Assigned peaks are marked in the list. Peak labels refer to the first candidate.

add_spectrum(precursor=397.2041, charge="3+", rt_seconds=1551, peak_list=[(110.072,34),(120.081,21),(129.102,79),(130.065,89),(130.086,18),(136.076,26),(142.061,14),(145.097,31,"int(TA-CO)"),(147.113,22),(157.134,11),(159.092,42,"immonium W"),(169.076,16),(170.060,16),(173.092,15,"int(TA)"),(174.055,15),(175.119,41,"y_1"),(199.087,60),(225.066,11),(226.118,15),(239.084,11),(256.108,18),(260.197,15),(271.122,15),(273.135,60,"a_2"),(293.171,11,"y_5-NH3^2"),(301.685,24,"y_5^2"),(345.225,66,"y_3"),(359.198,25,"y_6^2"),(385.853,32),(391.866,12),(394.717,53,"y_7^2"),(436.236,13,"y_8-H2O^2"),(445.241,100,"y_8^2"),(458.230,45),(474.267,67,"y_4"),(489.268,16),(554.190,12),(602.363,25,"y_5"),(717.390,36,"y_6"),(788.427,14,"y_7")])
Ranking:
1. NWTADKEGLR, near certain, 99%
Modified residues: none; Molecular formula: C51H80N16O17; Calculated mass: 1188.5887 Da; From protein: Protein KRBA1 (KRBA1, A5PL33); Taxon: Homo sapiens; Precursor neutral mass: 1188.590 Da; Order not shown by the fragments: N1-W2, G8-L9

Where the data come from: The sample was taken from Homo sapiens. Sample conditions: strain: HEK293T; medium: DMEM with 10% fetal calf serum and 2 mM glutamine; method: Q Exactive, HCD, label-free. Enzyme: trypsin. MS2 fragmentation method: HCD.